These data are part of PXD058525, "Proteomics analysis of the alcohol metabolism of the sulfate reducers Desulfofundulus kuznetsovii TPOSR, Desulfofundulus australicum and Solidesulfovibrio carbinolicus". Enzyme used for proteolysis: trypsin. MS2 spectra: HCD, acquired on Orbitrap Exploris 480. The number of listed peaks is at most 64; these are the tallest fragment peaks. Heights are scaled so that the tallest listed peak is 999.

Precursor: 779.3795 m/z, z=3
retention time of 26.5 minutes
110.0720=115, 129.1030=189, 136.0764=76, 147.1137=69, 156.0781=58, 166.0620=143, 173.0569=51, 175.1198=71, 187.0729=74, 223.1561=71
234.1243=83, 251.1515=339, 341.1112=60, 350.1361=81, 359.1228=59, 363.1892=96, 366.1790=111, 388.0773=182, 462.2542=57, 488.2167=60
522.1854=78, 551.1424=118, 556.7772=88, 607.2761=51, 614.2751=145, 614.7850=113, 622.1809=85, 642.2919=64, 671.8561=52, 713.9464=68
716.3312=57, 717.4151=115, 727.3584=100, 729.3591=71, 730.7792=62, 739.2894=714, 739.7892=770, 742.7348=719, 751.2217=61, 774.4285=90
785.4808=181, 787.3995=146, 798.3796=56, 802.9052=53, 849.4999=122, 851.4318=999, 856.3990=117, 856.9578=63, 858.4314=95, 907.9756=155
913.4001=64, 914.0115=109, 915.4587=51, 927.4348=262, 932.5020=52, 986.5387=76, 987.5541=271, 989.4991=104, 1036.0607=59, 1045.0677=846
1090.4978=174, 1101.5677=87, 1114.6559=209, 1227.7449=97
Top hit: GN[+0.9840]GEYIPFDQIDKAPEEKER
Est. probability: 98%
PTMs: deamidation on N2
Calculated mass: 2335.0968 Da
Matched intensity: 23%
Cleavages seen: 11 of 19
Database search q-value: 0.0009
From protein: Elongation factor Tu (tuf, A0A4P6HN18)
Protein positions: 40-59
Neutral mass: 2335.117 Da
What each peak is:
136.08: imm(Y)
173.06: b2+
175.12: y1+
341.11: b4-H2O+
350.14: internal-GEY
359.12: b4+
488.22: internal-PFDQ
522.19: b5+
671.86: y11++
716.33: internal-PFDQID
787.40: y6+
802.91: y13++
851.43: y14++
858.43: y7+
907.98: y15++
986.54: y8+
989.50: y16++
1101.57: y9+